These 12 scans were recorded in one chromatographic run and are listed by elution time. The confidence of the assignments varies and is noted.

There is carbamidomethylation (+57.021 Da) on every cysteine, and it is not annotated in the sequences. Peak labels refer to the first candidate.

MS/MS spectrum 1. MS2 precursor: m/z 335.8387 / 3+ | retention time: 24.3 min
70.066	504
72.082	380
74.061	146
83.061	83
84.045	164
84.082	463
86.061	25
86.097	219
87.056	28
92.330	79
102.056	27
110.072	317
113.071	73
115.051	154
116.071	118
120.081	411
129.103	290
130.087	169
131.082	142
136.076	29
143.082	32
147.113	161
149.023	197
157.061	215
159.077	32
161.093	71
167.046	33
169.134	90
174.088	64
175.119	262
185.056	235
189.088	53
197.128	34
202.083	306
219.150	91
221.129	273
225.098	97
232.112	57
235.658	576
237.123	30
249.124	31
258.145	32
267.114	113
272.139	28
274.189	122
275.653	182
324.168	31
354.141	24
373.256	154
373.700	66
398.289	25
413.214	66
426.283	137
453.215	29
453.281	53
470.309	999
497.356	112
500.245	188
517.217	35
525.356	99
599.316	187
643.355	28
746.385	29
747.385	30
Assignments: 147.113 y1 +K | 74.061 y1^2+ | 413.214 y3 +HE | 500.245 y4 +S | 599.316 y5 +V | 746.385 y6 +F | 373.700 y6^2+ | 159.077 b2 +AS | 129.103 y1-H2O | 130.087 y1-NH3 | 258.145 y2-H2O | 131.082 a2 | 324.168 internal VSH | 354.141 internal SHE | 72.082 imm(V) | 84.045 imm(E-H2O) | 84.082 imm(K-NH3) | 102.056 imm(E) | 110.072 imm(H) | 120.081 imm(F)
Top candidate: ASTFVSHEK 98%

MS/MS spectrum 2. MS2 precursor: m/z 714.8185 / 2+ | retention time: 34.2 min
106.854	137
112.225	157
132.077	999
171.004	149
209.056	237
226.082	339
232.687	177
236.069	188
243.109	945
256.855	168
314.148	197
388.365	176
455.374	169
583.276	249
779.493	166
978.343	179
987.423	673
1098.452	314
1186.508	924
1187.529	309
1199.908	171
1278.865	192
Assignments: 583.276 y5 | 987.423 y9 | 1186.508 y11 +AQ | 243.109 b2 +NQ | 314.148 b3 +A | 1098.452 y10-NH3 | 226.082 b2-NH3
Top candidate: NQAQTSSESSFDK 90%

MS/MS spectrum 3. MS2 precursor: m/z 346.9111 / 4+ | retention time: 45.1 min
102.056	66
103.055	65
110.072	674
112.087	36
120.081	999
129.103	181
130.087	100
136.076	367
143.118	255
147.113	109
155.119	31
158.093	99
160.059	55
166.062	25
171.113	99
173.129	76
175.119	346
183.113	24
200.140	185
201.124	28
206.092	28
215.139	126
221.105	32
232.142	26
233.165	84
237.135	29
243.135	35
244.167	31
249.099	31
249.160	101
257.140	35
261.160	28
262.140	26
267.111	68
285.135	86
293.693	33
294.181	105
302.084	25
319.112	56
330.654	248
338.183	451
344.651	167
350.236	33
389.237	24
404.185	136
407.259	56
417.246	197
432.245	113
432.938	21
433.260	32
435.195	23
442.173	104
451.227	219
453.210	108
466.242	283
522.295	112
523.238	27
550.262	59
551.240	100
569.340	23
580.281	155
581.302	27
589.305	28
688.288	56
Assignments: 175.119 y1 +R | 338.183 y2 +Y | 453.210 y3 +D | 550.262 y4 +P | 285.135 b2 +HF | 551.240 b4 +HE | 344.651 b5^2+ +H | 158.093 y1-NH3 | 435.195 y3-H2O | 404.185 b3-H2O | 257.140 a2 | 523.238 a4 | 249.099 internal HE-H2O | 267.111 internal HE | 102.056 imm(E) | 110.072 imm(H) | 112.087 imm(R-NH3) | 120.081 imm(F) | 136.076 imm(Y)
Top candidate: HFHEHFPDYR 99%

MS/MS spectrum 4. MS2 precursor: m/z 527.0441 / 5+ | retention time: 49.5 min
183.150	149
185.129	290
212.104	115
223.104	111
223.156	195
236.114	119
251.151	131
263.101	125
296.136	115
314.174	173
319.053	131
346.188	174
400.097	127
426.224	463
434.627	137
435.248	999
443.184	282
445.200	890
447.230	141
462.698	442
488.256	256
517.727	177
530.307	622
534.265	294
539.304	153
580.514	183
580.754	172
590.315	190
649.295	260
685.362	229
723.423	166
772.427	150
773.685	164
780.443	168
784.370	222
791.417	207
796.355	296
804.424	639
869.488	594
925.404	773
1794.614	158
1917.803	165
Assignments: 426.224 y3 +HNR | 539.304 y4 +I | 723.423 y6 +AL | 590.315 y10^2+ | 185.129 b2 +IA | 314.174 b3 +E
Top candidate: IAEPCSCVHCHTTHSMALIHNR 90%

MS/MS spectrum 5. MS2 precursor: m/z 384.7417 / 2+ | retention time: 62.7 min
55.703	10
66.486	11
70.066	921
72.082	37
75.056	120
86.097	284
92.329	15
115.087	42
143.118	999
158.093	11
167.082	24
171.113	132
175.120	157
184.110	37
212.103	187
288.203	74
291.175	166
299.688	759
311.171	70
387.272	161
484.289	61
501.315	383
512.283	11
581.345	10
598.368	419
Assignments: 175.120 y1 +R | 288.203 y2 +L | 387.272 y3 +V | 501.315 y4 +N | 598.368 y5 +P | 299.688 y5^2+ | 171.113 b2 +GI | 158.093 y1-NH3 | 484.289 y4-NH3 | 581.345 y5-NH3 | 291.175 y5-NH3^2+ | 143.118 a2 | 184.110 internal PN-CO | 212.103 internal PN | 311.171 internal PNV | 70.066 imm(P) | 72.082 imm(V) | 86.097 imm(L/I)
Top candidate: GIPNVLR 99%

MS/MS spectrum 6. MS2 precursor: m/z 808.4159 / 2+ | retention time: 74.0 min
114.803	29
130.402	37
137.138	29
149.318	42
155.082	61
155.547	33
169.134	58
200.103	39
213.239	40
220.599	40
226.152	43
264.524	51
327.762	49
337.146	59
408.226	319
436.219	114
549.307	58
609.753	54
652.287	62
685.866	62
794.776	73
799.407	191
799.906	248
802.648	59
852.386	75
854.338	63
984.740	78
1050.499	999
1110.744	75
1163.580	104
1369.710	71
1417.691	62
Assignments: 652.287 y6 | 852.386 y8 +SL | 1050.499 y10 +PT | 1163.580 y11 +L | 200.103 b2 +QA | 337.146 b4-NH3 | 436.219 b5-NH3 | 549.307 b6-NH3 | 799.407 p-H2O^2+ | 799.906 p-NH3^2+ | 155.082 internal GP
Top candidate: QAGPVLPTSLESDSSK 90%

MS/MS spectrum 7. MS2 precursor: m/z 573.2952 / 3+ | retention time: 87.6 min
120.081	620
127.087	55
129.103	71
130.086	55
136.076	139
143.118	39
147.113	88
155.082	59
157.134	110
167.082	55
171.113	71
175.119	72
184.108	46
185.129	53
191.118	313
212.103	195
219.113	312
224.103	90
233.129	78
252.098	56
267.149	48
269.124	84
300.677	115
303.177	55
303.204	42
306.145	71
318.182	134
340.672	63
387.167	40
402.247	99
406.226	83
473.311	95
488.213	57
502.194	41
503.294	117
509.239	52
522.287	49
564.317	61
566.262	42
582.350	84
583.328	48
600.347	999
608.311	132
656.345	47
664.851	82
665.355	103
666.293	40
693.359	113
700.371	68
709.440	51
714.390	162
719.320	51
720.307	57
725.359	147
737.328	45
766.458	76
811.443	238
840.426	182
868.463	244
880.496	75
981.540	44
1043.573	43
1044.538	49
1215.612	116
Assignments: 175.119 y1 +R | 303.177 y2 +Q | 402.247 y3 +V | 503.294 y4 +T | 600.347 y5 +P | 300.677 y5^2+ | 714.390 y6 +N | 811.443 y7 +P | 406.226 y7^2+ | 868.463 y8 +G | 981.540 y9 +L | 269.124 b3 +NGP | 666.293 b6 +YSF | 737.328 b7 +A | 252.098 b3-NH3 | 502.194 b5-NH3 | 719.320 b7-H2O | 720.307 b7-NH3 | 127.087 internal GP-CO | 143.118 internal LG-CO | 155.082 internal GP | 157.134 internal AL-CO | 171.113 internal LG | 184.108 internal PN-CO | 185.129 internal AL | 191.118 internal FA-CO | 212.103 internal PN | 219.113 internal FA | 306.145 internal SFA | 566.262 internal PYSFA | 120.081 imm(F) | 136.076 imm(Y)
Top candidate: NGPYSFALGPNPTVQR 98%

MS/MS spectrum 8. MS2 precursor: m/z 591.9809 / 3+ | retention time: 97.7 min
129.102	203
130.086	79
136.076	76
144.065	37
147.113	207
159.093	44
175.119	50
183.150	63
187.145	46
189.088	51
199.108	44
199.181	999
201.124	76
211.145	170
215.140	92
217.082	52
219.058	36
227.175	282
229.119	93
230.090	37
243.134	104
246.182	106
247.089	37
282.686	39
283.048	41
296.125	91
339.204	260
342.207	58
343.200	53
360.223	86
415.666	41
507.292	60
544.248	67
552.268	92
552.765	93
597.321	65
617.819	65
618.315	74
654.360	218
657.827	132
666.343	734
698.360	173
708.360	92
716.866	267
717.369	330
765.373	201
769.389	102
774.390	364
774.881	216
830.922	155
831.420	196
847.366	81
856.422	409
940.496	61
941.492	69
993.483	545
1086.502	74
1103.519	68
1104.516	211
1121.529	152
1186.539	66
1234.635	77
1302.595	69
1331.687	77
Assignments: 147.113 y1 +K | 246.182 y2 +V | 360.223 y3 +N | 507.292 y4 +F | 654.360 y5 +F | 769.389 y6 +D | 856.422 y7 +S | 993.483 y8 +H | 1121.529 y9 +Q | 1234.635 y10 +L | 617.819 y10^2+ | 1331.687 y11 +P | 666.343 y11^2+ | 716.866 y12^2+ +T | 774.390 y13^2+ +D | 830.922 y14^2+ +L | 227.175 b2 +IL | 342.207 b3 +D | 129.102 y1-H2O | 130.086 y1-NH3 | 343.200 y3-NH3 | 1104.516 y9-NH3 | 552.765 y9-NH3^2+ | 657.827 y11-NH3^2+ | 708.360 y12-NH3^2+ | 765.373 y13-H2O^2+ | 1103.519 b10-NH3 | 552.268 b10-NH3^2+ | 199.181 a2 | 183.150 internal PL-CO | 189.088 internal DT-CO | 199.108 internal TP | 201.124 internal LD-CO | 211.145 internal PL | 217.082 internal DT | 229.119 internal LD | 339.204 internal PLQ | 618.315 y10^2+ isotope | 717.369 y12^2+ isotope | 831.420 y14^2+ isotope
Top candidate: ILDTPLQHSDFFNVK 99%

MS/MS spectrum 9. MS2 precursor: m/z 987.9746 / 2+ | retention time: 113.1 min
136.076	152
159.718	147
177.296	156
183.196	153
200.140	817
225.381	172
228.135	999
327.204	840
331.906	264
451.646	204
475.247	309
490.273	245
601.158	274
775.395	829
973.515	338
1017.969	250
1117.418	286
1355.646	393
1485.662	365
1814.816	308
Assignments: 475.247 y5 | 775.395 y8 +SNV | 1485.662 y14 | 228.135 b2 +NL | 327.204 b3 +V | 490.273 b4 +Y | 200.140 a2 | 136.076 imm(Y)
Top candidate: NLVYMYGDMLSNVGAAEK 90%

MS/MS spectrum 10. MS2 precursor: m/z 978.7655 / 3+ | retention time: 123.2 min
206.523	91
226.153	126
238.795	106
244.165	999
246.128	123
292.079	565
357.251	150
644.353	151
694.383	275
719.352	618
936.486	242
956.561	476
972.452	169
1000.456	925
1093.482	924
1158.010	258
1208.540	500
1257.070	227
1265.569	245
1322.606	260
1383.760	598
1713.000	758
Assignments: 936.486 y7 | 719.352 y12^2+ | 1000.456 y18^2+ | 1093.482 y19^2+ +W | 1158.010 y20^2+ +E | 1208.540 y21^2+ +T | 1265.569 y22^2+ +N | 292.079 b2 +MC | 1257.070 y22-NH3^2+
Top candidate: MCINTEWGAFGDDGSLEDIRTEFDR 90%

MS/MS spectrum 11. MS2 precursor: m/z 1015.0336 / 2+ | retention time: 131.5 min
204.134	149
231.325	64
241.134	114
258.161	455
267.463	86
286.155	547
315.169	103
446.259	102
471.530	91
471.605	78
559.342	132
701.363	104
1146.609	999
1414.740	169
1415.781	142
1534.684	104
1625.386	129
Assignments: 204.134 y2 +GK | 446.259 y4 +LE | 559.342 y5 +L | 1146.609 y10 | 1414.740 y13 +GPN | 286.155 b2 +WV | 315.169 y3-H2O | 258.161 a2 | 701.363 internal PPYMVL
Top candidate: WVLTDGPNPPYMVLLEGK 90%

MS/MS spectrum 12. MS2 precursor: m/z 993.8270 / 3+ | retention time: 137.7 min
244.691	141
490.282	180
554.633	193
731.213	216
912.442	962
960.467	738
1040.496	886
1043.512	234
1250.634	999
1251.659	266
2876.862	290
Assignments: 490.282 y4 | 912.442 y8 | 1040.496 y9 +Q | 1250.634 y11 +PL | 960.467 y17^2+ | 1043.512 b9-NH3
Top candidate: LTEDLFNQVPGIQCNPLQGAMYAFPR 60%

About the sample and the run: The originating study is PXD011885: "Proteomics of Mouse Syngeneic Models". Sample from Mus musculus. Ten commonly used mouse syngeneic tumor models were characterised by proteomics, alongside genomics and transcriptomics, to compare them with human tumors for immuno-oncology model selection. Cells grown in vitro and tumors grown in immunocompetent strain-matched mice were split into membrane-enriched and soluble fractions. These runs are membrane fractions, one per model. Experimental condition: strain: RENCA; tumor type: renal cancer; extract: membrane-enriched fraction. Proteins were cut into peptides with trypsin. Spectra from Q Exactive, fragmentation method HCD.